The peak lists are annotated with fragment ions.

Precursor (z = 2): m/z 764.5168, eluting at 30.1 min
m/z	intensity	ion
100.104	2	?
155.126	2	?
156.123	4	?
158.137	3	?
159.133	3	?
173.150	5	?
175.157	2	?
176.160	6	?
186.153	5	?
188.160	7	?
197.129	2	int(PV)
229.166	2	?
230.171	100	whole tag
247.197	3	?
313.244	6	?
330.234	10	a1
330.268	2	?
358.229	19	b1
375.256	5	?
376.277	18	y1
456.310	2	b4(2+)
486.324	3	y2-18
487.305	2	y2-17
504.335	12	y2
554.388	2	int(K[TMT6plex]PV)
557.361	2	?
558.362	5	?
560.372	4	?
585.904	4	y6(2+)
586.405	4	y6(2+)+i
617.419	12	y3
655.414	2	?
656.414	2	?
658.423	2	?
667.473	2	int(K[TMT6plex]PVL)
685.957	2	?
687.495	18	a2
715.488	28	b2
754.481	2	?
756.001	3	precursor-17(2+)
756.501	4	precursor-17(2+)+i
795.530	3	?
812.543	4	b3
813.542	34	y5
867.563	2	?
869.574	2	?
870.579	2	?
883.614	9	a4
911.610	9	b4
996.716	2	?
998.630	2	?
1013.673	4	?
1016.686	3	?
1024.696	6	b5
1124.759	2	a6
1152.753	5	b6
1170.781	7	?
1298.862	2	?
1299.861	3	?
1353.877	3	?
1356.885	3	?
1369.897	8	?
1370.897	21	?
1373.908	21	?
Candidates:
1) [TMT6plex]-QK[TMT6plex]PVLQK[TMT6plex] | 99%
Chemical formula: C62[13C]12H129N14[15N]3O16
Mass error: +4.8 ppm
Backbone bonds with an ion: 6 of 6
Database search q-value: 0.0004
Protein: 2-oxoglutarate dehydrogenase complex component E1 (Ogdh, Q60597)
Residues: 533-539
Precursor neutral mass: 1527.019 Da

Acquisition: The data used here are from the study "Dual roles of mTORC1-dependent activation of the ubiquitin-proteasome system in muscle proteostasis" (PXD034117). The sample was obtained from Mus musculus. Sample conditions: material: skeletal muscle. Protease for the digest: trypsin. The mass spectrometer was Q Exactive HF.